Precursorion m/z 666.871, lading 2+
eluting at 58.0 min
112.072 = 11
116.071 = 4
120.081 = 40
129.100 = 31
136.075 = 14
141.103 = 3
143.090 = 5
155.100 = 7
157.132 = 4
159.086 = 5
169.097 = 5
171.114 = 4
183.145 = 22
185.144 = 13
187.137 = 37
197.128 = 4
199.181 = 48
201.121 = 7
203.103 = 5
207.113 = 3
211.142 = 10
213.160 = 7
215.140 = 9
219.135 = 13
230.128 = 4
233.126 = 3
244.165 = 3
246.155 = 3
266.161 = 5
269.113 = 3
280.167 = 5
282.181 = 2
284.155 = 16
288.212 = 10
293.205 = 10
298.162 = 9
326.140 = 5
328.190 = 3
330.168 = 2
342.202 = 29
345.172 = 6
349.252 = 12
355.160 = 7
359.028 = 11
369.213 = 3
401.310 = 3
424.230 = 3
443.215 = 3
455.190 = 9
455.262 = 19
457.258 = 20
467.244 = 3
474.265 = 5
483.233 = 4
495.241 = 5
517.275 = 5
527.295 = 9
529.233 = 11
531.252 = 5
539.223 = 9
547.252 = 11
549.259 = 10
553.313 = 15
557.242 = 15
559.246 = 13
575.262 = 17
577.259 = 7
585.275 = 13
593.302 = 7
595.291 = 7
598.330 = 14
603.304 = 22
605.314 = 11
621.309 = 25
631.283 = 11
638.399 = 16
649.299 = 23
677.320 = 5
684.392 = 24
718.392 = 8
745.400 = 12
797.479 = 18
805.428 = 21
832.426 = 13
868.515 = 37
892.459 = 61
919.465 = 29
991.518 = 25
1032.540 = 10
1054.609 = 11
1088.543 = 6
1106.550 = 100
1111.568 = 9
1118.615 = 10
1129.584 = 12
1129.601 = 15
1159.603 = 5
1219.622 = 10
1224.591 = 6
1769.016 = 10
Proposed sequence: IIDVSSIMEVAR
P(correct): 90%
Not ruled out: none in contention
Molecular formula: C57H101N15O19S
Theoretical neutral mass: 1331.7119 Da
Share of listed intensity explained: 26%
Cleavages seen: 9 of 11
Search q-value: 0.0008
Stretches of unproven order: E9-V10, A11-R12
Assigned peaks:
1106.55 → y10
892.46 → y8
199.18 → a2
342.20 → b3
991.52 → y9
805.43 → y7
605.31 → y5
1219.62 → y11
718.39 → y6
1088.54 → y10-H2O
474.27 → y4
246.16 → y2

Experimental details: The peptides result from digestion with trypsin.